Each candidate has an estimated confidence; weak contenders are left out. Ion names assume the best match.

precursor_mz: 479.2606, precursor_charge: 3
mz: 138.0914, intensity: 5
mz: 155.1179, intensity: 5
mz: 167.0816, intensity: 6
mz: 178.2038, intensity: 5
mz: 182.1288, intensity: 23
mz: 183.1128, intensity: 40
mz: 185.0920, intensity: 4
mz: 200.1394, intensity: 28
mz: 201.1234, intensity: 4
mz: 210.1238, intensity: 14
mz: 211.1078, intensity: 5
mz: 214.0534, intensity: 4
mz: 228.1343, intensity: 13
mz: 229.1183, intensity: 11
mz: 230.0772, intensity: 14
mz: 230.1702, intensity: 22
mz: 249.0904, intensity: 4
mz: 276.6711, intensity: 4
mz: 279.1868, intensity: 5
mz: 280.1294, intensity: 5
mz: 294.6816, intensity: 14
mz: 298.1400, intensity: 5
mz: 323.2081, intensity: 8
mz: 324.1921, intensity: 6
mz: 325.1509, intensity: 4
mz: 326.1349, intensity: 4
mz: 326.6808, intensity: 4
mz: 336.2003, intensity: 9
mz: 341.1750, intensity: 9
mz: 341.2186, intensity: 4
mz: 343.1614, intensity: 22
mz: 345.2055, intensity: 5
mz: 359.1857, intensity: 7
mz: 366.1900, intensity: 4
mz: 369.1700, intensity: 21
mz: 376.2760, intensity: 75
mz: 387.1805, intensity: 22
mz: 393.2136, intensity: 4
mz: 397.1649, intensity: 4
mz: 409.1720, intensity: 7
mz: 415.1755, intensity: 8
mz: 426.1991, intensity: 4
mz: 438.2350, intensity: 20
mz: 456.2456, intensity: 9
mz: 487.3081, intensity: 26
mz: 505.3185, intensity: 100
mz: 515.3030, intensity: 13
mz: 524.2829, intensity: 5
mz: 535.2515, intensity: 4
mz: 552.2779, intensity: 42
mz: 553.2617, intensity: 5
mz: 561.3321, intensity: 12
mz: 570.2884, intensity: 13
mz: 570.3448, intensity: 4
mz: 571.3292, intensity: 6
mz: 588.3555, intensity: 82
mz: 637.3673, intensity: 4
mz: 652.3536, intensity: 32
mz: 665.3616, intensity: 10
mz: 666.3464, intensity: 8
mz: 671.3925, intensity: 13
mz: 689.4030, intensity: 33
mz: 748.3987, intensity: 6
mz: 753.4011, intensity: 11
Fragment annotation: 376.2760 is y1 | 505.3185 is y2 | 652.3536 is y3 | 326.6808 is y3²⁺ | 753.4011 is y4 | 228.1343 is b2 | 341.2186 is b3 | 456.2456 is b4 | 570.2884 is b5 | 487.3081 is y2-H2O | 588.3555 is y3-CH4SO | 294.6816 is y3-CH4SO²⁺ | 689.4030 is y4-CH4SO | 210.1238 is b2-H2O | 211.1078 is b2-NH3 | 323.2081 is b3-H2O | 324.1921 is b3-NH3 | 438.2350 is b4-H2O | 552.2779 is b5-H2O | 553.2617 is b5-NH3 | 665.3616 is b6-H2O | 666.3464 is b6-NH3 | 200.1394 is a2 | 201.1234 is int LD-CO | 229.1183 is int LD | 230.0772 is int DN | 249.0904 is int TM(ox) | 343.1614 is int LDN | 230.1702 is intact tag
Proposed peptide: QVLDNLTM(ox)EK(tmt)
Reliability: almost certain, 99%
Modifications: oxidation on M8 and a TMT 6/10/11-plex tag on K10
Elemental formula: C58[13C]4H107N14[15N]O21S
Error: +0.6 ppm
Intensity explained: 69%
Backbone bonds with an ion: 8 of 9
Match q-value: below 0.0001
Protein's organism: Homo sapiens
Stretches of unproven order: Q1-V2

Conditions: The sample material stems from Mus musculus. Sample conditions: run type: fraction series; material: liver; genotype: Hlcs floxed; time: 24 h fasted; tmt mix: eGFP-injected control and iCre-injected Hlcs liver knockout; fraction: 21. Digestion was done with trypsin. Setup: Orbitrap Fusion Lumos, HCD.